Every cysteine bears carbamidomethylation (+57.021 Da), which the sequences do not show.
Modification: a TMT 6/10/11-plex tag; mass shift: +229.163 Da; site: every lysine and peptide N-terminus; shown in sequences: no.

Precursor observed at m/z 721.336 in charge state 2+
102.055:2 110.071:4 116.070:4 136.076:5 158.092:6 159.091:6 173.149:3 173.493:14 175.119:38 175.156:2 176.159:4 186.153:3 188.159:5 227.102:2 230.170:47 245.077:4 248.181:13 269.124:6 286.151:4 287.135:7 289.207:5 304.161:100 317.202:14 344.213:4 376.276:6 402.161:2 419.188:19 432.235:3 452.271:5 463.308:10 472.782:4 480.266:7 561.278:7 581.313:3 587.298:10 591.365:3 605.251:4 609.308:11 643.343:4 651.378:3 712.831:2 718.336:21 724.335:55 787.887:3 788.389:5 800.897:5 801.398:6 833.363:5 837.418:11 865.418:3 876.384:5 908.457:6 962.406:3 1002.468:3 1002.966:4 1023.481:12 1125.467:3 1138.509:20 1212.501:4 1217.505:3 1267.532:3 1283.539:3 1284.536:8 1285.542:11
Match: SYEDIADDER
Chance of being right: 99%
Formula: C57[13C]4H93N14[15N]O25 | Intensity explained: 69% | Bond coverage: 9 of 9 | Observed mass: 1440.657 Da | Order taken from the database: none
Peak identities: 102.055 imm. E, 136.076 imm. Y, 158.092 y1-NH3, 175.119 y1, 230.170 cleaved tag, 245.077 ED internal, 286.151 y2-H2O, 287.135 y2-NH3, 289.207 a1, 304.161 y2, 317.202 b1, 402.161 y3-NH3, 419.188 y3, 452.271 a2, 480.266 b2, 581.313 a3, 605.251 y5, 609.308 b3, 718.336 y6, 724.335 b4, 833.363 y7, 837.418 b5, 908.457 b6, 962.406 y8, 1023.481 b7, 1125.467 y9, 1138.509 b8

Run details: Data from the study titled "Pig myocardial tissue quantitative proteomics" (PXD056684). Source organism: Sus scrofa domesticus. Recorded for this sample: strain: Large White; material: myocardial tissue. The digesting enzyme was trypsin. Acquired on Orbitrap Fusion with HCD.